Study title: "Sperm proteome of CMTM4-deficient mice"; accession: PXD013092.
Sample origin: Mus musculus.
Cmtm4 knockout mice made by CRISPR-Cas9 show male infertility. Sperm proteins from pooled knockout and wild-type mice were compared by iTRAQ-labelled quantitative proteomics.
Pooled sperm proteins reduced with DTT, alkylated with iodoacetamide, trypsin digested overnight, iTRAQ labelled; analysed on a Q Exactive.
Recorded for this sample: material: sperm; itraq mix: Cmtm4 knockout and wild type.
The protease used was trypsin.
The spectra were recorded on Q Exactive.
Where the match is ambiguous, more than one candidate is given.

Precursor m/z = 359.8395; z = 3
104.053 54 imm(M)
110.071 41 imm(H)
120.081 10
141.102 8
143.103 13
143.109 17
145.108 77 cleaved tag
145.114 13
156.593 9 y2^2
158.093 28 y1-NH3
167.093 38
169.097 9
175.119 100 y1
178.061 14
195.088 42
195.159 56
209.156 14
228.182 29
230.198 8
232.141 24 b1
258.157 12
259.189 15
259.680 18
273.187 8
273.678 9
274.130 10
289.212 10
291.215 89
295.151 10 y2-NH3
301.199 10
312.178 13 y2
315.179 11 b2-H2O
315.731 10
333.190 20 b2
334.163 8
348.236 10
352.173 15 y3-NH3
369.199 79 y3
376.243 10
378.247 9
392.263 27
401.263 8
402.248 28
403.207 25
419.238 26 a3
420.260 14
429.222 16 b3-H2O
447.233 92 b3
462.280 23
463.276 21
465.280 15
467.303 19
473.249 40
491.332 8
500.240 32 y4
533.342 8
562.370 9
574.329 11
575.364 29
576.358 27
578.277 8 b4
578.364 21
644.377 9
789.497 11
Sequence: [+144.1021]-STNMMGHR, 0.99
Mods: an iTRAQ 4-plex tag on the N-terminus
Molecular formula: C39[13C]3H72N15[15N]O13S2
Precursor mass error: -1.0 ppm
Intensity explained: 43%
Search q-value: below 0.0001
Taxon: Mus musculus
Order taken from the database: none